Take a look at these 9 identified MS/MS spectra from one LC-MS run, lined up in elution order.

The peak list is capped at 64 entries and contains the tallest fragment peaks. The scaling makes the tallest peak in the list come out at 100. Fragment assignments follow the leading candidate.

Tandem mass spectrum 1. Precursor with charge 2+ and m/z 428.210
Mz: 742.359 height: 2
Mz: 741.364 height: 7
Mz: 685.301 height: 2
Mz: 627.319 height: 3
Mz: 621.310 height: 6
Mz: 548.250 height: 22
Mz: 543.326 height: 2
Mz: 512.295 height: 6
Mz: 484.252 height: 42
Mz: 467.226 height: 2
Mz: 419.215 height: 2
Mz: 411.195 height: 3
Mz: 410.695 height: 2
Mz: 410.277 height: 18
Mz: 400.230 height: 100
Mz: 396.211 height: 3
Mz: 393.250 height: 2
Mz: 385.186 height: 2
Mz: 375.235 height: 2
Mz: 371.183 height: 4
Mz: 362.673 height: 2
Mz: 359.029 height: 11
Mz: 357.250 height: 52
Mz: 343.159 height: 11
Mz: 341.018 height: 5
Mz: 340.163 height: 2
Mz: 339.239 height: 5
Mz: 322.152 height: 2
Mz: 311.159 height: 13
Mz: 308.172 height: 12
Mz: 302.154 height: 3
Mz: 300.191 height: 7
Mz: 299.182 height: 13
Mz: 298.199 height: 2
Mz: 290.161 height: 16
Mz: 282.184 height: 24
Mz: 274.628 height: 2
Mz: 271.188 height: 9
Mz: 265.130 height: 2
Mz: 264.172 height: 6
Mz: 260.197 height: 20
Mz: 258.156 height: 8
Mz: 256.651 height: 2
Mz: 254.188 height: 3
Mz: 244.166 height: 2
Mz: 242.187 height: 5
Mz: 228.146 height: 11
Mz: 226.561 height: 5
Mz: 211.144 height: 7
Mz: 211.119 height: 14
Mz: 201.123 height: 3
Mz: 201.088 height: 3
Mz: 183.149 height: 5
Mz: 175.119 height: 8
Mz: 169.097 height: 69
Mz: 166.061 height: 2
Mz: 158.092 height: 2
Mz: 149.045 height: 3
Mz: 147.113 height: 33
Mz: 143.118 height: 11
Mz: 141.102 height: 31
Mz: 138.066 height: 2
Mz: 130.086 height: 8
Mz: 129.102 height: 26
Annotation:
  143.118 a2+
  158.092 y1-NH3+
  175.119 y1+
  258.156 y2-CH4SO+
  274.628 y4++
  290.161 b3-H2O+
  308.172 b3+
  311.159 y5-CH4SO++
  322.152 y2+
  343.159 y5++
  396.211 precursor-CH4SO++
  484.252 y4-CH4SO+
  548.250 y4+
  621.310 y5-CH4SO+
  685.301 y5+
Matches:
1. GIHPEM(+15.99)R (prob. 0.90)
Elemental formula: C35H58N12O11S
Intensity explained: 23%
Residues whose order the peaks leave open: G1-I2, P4-E5

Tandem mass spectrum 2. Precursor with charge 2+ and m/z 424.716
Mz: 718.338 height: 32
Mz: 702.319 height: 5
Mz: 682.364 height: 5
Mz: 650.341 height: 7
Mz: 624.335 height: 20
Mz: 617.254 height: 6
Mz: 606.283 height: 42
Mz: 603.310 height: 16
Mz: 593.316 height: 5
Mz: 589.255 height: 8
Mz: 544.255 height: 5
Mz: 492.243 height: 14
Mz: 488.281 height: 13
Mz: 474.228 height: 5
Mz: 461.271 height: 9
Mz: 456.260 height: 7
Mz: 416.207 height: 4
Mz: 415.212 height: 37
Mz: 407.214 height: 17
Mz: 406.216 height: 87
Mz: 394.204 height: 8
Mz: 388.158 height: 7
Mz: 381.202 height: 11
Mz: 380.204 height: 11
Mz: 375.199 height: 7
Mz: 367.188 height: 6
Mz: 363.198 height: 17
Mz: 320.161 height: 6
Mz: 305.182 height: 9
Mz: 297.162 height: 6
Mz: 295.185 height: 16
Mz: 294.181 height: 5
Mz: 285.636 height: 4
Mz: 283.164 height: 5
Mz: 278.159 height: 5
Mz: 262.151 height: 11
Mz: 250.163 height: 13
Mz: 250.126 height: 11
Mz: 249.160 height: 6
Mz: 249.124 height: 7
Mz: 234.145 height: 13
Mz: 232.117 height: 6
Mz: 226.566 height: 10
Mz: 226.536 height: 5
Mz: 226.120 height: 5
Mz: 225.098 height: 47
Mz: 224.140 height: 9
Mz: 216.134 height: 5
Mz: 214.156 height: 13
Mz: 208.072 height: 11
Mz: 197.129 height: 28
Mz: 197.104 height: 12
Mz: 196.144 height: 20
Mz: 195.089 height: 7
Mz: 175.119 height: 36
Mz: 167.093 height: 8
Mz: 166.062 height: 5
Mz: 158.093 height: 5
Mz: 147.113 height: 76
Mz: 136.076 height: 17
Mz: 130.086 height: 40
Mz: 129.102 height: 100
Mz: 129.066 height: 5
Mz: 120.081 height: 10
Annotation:
  129.102 y1-H2O+
  130.086 y1-NH3+
  136.076 Y immonium
  147.113 y1+
  197.104 a2+
  216.134 y2-H2O+
  225.098 b2+
  234.145 y2+
  305.182 y3+
  320.161 internal YGV
  381.202 y7++
  388.158 b3+
  416.207 precursor-NH3++
  461.271 y5+
  544.255 b5+
  624.335 y6+
  702.319 b7+
Matches:
1. SHYGVASK (prob. 0.99)
Elemental formula: C37H57N11O12
Intensity explained: 38%
Residues whose order the peaks leave open: G4-V5
Probable co-eluting peptide: REIGHGHLAER (3+), giving y1+ 175.119, y3+ 375.199, y4+ 488.281, b5+ 593.316, b6+ 650.341, y6+ 682.364

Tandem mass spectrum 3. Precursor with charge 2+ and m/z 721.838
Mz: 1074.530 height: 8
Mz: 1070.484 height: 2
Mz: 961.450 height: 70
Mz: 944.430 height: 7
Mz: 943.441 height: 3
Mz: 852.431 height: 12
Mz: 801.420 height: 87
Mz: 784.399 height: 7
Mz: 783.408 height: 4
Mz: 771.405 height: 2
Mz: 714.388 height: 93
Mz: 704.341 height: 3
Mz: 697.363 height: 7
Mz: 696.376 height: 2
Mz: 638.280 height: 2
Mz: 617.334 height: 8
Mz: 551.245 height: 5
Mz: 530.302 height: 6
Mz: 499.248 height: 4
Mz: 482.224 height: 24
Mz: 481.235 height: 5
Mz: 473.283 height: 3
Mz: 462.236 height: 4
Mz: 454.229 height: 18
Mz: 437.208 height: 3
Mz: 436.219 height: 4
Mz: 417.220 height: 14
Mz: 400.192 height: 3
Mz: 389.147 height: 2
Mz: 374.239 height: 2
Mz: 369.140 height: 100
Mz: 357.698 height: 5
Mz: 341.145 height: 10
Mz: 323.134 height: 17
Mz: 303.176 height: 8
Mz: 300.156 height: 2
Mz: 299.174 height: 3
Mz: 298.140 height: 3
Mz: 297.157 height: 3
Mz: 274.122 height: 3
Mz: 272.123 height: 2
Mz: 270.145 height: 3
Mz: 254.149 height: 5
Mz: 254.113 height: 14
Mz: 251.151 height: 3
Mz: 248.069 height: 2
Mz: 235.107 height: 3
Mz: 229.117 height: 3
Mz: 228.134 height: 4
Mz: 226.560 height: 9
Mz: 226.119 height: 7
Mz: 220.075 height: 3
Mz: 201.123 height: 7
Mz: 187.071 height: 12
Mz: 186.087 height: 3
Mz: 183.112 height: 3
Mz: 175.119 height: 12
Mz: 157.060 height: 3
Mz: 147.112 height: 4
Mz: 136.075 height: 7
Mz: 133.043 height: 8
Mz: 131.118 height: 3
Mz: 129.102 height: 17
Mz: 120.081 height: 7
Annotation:
  133.043 C(cam) immonium
  175.119 y1+
  183.112 internal SL-H2O
  187.071 internal AD
  201.123 internal SL
  220.075 internal C(+57.02)S-CO
  226.119 a3+
  228.134 internal LN
  229.117 internal DL
  248.069 internal C(+57.02)S
  254.113 b3+
  272.123 internal SPS
  274.122 internal LC(+57.02)
  300.156 internal ADL
  303.176 y2+
  341.145 a4+
  357.698 y6++
  369.140 b4+
  389.147 internal DLC(+57.02)
  400.192 y3-NH3+
  417.220 y3+
  454.229 a5+
  482.224 b5+
  530.302 y4+
  617.334 y5+
  696.376 y6-H2O+
  697.363 y6-NH3+
  714.388 y6+
  783.408 y7-H2O+
  784.399 y7-NH3+
  801.420 y7+
  943.441 y8-H2O+
  944.430 y8-NH3+
  961.450 y8+
  1074.530 y9+
Matches:
1. (-17.03)-QAADLC(+57.02)SPSLNQR (prob. 0.99)
Elemental formula: C58H95N19O22S
Intensity explained: 80%
Residues whose order the peaks leave open: Q1-A3

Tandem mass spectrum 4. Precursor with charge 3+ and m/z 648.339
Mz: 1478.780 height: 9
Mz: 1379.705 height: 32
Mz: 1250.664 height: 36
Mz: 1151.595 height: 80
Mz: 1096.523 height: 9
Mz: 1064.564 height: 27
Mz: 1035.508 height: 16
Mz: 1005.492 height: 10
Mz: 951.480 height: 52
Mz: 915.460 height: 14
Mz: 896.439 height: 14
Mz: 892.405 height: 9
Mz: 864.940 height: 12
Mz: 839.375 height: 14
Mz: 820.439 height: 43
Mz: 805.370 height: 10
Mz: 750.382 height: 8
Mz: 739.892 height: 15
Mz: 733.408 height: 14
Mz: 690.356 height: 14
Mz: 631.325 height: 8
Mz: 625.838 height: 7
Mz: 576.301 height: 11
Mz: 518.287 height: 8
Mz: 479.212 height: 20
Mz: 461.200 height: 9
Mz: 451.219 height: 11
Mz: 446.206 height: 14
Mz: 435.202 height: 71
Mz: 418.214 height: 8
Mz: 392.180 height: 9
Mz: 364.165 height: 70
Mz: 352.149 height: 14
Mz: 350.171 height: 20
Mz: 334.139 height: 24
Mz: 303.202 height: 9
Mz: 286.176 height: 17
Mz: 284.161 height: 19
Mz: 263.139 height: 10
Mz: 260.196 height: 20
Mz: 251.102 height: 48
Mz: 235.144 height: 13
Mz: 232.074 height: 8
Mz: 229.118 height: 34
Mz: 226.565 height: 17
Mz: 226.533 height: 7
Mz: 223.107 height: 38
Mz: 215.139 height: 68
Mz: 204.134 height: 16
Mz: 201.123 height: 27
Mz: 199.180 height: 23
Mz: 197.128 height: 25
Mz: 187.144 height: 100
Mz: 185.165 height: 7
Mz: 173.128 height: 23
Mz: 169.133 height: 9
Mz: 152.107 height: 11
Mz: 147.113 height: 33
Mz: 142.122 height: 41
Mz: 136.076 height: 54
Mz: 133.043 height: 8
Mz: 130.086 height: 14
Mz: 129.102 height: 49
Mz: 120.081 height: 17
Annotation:
  129.102 y1-H2O+
  130.086 y1-NH3+
  136.076 Y immonium
  147.113 y1+
  173.128 internal SL-CO
  187.144 a2+
  197.128 b2-H2O+
  201.123 internal SL
  215.139 b2+
  223.107 internal SY-CO
  229.118 internal VE
  235.144 internal YV-CO
  251.102 internal SY
  260.196 y2+
  263.139 internal YV
  284.161 b3-H2O+
  334.139 internal TSY-H2O
  350.171 internal SYV
  352.149 internal TSY
  392.180 internal YVE
  451.219 internal TSYV
  479.212 internal SYVE
  518.287 y4+
  576.301 y10++
  625.838 y11++
  690.356 y12++
  733.408 y6+
  739.892 y13++
  820.439 y7+
  864.940 y15++
  915.460 y16++
  951.480 y8+
  1064.564 y9+
  1151.595 y10+
  1250.664 y11+
  1379.705 y12+
  1478.780 y13+
Matches:
1. ITSYVEVSLMSSKEEIK (prob. 0.99)
Elemental formula: C85H143N19O30S
Intensity explained: 70%
Residues whose order the peaks leave open: S3-Y4, S12-K13

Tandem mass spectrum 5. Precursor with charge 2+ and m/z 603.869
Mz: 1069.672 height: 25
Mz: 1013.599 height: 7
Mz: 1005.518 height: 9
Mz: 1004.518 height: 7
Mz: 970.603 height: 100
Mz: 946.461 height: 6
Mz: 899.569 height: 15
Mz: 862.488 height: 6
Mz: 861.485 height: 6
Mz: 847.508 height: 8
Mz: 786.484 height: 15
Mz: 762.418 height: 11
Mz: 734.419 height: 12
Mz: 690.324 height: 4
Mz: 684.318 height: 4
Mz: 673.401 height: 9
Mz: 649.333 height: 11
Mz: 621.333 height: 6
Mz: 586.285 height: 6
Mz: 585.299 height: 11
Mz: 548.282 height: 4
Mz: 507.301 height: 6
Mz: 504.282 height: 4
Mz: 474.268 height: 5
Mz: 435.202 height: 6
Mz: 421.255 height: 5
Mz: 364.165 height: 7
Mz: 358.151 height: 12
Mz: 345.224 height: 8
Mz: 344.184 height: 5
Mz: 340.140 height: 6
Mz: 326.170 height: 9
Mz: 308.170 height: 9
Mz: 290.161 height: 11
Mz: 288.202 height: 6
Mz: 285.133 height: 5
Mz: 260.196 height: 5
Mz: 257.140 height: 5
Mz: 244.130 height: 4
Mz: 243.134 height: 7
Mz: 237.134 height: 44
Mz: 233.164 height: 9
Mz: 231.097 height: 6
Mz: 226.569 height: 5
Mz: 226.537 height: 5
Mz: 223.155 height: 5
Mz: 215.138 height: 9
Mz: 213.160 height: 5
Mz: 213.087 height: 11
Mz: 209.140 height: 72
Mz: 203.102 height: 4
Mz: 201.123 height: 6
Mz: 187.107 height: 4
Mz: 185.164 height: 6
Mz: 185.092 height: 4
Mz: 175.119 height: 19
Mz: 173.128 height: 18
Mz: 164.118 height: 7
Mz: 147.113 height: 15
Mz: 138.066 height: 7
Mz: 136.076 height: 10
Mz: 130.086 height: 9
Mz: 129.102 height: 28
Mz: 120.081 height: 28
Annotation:
  173.128 internal SL-CO
  175.119 y1+
  201.123 internal SL
  209.140 a2+
  237.134 b2+
  290.161 b3-H2O+
  308.170 b3+
  421.255 b4+
  673.401 y6+
  786.484 y7+
  899.569 y8+
  970.603 y9+
  1069.672 y10+
Matches:
1. HVALLNSLLAR (prob. 0.99)
Elemental formula: C54H95N17O14
Intensity explained: 47%
Residues whose order the peaks leave open: N6-A10
Probable co-eluting peptide: ETIVITLAC(+57.02)GK (2+), giving y1+ 147.113, b2+ 231.097, b3+ 344.184, y3+ 364.165, y4+ 435.202, y5+ 548.282, y6+ 649.333, y7+ 762.418, y8+ 861.485

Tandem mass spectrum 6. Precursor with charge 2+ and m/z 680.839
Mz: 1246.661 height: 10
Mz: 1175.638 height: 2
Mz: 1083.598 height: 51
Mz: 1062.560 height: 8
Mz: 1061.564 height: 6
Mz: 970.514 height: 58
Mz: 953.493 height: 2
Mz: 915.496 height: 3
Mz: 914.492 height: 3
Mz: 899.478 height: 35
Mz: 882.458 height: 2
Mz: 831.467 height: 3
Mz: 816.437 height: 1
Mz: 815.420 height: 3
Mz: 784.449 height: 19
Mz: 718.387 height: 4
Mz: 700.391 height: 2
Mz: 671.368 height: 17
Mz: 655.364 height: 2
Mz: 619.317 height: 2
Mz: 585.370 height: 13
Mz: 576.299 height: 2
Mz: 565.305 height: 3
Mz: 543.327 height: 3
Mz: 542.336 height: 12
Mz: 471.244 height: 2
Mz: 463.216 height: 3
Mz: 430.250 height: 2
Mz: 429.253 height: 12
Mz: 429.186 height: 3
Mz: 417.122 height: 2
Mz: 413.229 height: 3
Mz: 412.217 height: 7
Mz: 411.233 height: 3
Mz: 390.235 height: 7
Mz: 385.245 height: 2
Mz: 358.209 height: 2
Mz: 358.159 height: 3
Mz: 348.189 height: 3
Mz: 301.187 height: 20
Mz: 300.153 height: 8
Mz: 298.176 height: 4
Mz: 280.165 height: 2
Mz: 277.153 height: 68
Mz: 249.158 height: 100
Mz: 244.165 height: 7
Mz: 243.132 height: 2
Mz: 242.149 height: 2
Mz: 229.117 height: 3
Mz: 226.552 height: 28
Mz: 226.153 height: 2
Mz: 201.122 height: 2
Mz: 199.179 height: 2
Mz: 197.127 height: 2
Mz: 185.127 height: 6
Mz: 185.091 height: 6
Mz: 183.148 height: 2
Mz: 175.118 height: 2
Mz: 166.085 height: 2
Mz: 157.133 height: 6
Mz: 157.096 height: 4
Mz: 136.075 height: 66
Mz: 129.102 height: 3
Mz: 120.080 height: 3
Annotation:
  120.080 F immonium
  129.102 y1-H2O+
  226.153 y2-H2O+
  244.165 y2+
  358.209 y3+
  417.122 b4+
  619.317 y5+
  718.387 y6+
  831.467 y7+
Matches:
1. DGEDLIVNFNPK (prob. 0.90)
Elemental formula: C60H93N15O21
Intensity explained: 4%
Residues whose order the peaks leave open: D1-D4, N8-F9, P11-K12
Probable co-eluting peptide: IYLADIEIQGPK (2+), giving b2+ 277.153, y3+ 301.187, b3+ 390.235, b5+ 576.299, y6+ 671.368, y7+ 784.449, y8+ 899.478, y9+ 970.514, y10+ 1083.598, y11+ 1246.661

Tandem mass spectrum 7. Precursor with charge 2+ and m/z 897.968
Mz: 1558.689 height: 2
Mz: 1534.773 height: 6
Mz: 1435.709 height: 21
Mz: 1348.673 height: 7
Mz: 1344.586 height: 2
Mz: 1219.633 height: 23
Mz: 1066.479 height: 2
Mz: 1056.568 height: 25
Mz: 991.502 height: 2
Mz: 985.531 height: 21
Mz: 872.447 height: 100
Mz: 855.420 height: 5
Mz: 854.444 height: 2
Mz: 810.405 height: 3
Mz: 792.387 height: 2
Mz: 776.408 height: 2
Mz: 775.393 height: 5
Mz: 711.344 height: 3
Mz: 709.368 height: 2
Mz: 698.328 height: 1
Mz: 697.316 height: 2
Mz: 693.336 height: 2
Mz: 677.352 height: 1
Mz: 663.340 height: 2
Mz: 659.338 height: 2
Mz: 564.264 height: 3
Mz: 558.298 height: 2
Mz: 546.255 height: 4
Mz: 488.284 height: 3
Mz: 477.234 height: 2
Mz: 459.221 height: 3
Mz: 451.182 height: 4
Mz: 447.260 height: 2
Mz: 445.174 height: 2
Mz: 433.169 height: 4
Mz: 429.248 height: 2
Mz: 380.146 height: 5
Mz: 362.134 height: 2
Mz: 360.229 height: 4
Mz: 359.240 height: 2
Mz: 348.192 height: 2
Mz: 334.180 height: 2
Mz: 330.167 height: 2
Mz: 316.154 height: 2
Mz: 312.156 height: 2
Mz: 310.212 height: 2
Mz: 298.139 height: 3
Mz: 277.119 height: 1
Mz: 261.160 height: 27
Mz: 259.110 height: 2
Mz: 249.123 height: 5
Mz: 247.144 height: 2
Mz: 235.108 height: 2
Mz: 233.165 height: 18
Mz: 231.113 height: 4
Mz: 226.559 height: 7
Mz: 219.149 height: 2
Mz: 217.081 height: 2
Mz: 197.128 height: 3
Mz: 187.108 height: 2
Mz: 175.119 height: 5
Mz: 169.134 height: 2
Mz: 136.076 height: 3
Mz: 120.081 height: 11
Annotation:
  120.081 F immonium
  136.076 Y immonium
  175.119 y1+
  187.108 internal VS
  217.081 internal SE
  219.149 internal FV-CO
  233.165 a2+
  235.108 internal YA
  247.144 internal FV
  261.160 b2+
  348.192 internal YAL
  359.240 y3+
  360.229 b3+
  362.134 internal SEY-H2O
  380.146 internal SEY
  429.248 b4-H2O+
  447.260 b4+
  451.182 internal SEYA
  477.234 internal EYAL
  488.284 y4+
  558.298 b5-H2O+
  775.393 y7+
  792.387 b7-H2O+
  810.405 b7+
  854.444 y8-H2O+
  855.420 y8-NH3+
  872.447 y8+
  985.531 y9+
  1056.568 y10+
  1219.633 y11+
  1348.673 y12+
  1435.709 y13+
  1534.773 y14+
Matches:
1. LFVSEYALPGTEELAR (prob. 0.99)
Elemental formula: C82H127N19O26
Intensity explained: 81%
Residues whose order the peaks leave open: L1-F2, G10-E12, L14-A15

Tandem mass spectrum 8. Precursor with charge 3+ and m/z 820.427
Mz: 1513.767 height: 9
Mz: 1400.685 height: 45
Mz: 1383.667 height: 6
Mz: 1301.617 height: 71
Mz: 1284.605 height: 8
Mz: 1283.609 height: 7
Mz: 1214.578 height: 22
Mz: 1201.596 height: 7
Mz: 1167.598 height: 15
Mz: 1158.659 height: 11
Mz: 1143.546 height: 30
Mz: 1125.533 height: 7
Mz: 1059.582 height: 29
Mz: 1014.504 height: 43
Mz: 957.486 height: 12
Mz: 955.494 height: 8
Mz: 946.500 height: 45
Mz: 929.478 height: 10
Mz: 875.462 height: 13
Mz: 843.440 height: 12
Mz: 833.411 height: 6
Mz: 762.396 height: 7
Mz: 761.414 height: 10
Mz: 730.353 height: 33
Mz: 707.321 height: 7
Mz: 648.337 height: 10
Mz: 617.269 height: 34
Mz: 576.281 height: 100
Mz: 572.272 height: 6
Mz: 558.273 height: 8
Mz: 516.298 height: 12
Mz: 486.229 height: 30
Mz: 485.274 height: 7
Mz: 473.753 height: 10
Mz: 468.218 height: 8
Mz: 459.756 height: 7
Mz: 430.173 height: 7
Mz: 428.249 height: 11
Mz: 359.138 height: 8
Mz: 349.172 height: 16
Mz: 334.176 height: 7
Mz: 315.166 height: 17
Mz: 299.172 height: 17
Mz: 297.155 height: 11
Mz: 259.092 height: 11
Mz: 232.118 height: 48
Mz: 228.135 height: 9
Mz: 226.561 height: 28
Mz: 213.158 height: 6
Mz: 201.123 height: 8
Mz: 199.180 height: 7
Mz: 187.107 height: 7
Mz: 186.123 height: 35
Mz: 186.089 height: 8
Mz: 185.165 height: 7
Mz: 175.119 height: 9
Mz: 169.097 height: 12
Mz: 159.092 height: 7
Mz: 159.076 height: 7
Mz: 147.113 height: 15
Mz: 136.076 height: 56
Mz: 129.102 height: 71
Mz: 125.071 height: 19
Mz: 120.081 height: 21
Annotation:
  129.102 y1-H2O+
  136.076 Y immonium
  147.113 y1+
  159.076 internal SA
  169.097 b2-NH3+
  185.165 internal IV-CO
  186.089 internal NA
  186.123 b2+
  187.107 internal VS
  213.158 internal IV
  228.135 internal LN
  297.155 b3-H2O+
  299.172 internal LNA
  315.166 b3+
  334.176 internal LGY
  349.172 y3+
  428.249 b4+
  468.218 y4-H2O+
  473.753 b9++
  485.274 b5+
  486.229 y4+
  572.272 y10++
  617.269 y5+
  648.337 b6+
  730.353 y6+
  761.414 b7+
  843.440 y7+
  875.462 b8+
  929.478 b9-NH3+
  946.500 b9+
  957.486 y8+
  1014.504 y9+
  1059.582 b10+
  1125.533 y10-H2O+
  1143.546 y10+
  1158.659 b11+
  1214.578 y11+
  1283.609 y12-H2O+
  1284.605 y12-H2O+ iso1
  1301.617 y12+
  1383.667 y13-NH3+
  1400.685 y13+
  1513.767 y14+
Matches:
1. GKELGYLNAIVSAEGNIIMHSDK (prob. 0.99)
Elemental formula: C107H175N29O35S
Intensity explained: 71%
Residues whose order the peaks leave open: G1-K2, S21-D22

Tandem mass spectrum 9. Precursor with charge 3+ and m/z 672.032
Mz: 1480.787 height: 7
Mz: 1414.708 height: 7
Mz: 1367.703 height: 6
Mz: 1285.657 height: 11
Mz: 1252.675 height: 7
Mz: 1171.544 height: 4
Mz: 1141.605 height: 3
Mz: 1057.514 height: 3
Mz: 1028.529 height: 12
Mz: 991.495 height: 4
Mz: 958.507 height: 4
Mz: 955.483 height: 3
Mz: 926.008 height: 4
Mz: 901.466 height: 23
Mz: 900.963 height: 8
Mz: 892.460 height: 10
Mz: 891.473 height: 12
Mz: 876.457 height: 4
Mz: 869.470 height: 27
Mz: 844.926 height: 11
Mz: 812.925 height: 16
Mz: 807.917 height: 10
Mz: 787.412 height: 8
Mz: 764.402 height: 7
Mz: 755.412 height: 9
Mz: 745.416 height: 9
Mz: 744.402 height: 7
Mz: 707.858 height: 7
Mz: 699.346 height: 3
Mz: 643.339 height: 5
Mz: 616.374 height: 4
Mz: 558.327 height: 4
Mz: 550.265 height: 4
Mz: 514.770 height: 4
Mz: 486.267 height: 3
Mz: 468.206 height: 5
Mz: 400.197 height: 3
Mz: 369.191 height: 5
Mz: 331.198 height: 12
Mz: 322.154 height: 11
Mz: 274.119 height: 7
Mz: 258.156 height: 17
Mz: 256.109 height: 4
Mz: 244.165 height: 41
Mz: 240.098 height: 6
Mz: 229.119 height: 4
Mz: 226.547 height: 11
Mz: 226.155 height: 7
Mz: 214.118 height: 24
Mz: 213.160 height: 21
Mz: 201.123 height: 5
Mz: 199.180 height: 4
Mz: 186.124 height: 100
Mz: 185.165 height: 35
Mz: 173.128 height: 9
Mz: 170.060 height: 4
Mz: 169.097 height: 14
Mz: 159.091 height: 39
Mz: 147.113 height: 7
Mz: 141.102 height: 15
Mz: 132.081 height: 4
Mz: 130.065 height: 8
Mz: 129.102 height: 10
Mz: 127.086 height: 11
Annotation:
  185.165 a2+
  213.160 b2+
  258.156 y2-CH4SO+
  322.154 y2+
  486.267 y4-CH4SO+
  550.265 y4+
  755.412 y13-CH4SO++
  787.412 y13++
  812.925 y14-CH4SO++
  844.926 y14++
  869.470 y15-CH4SO++
  892.460 y15-H2O++
  901.466 y15++
Matches:
1. VLLDAMNLRPILDLDM(+15.99)R (prob. 0.90)
Elemental formula: C87H152N24O26S2
Intensity explained: 27%
Residues whose order the peaks leave open: V1-L2, A5-D13, L14-D15, M16-R17
Probable co-eluting peptide: NVWSIEGSLHFWNLSPK (3+), giving y1+ 147.113, b2+ 214.118, y2+ 244.165, y3+ 331.198, b3+ 400.197, y5+ 558.327, y6+ 744.402, y7+ 891.473, y8+ 1028.529, y12+ 1414.708

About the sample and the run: The sample material stems from Fervidobacterium pennivorans DSM 9078. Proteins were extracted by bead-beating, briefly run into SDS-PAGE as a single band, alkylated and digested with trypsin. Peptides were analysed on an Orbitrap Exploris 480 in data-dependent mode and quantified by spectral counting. Experimental condition: strain: DSM 9078; genome: CP003260. Protease used: trypsin. Instrument for these spectra: Orbitrap Exploris 480.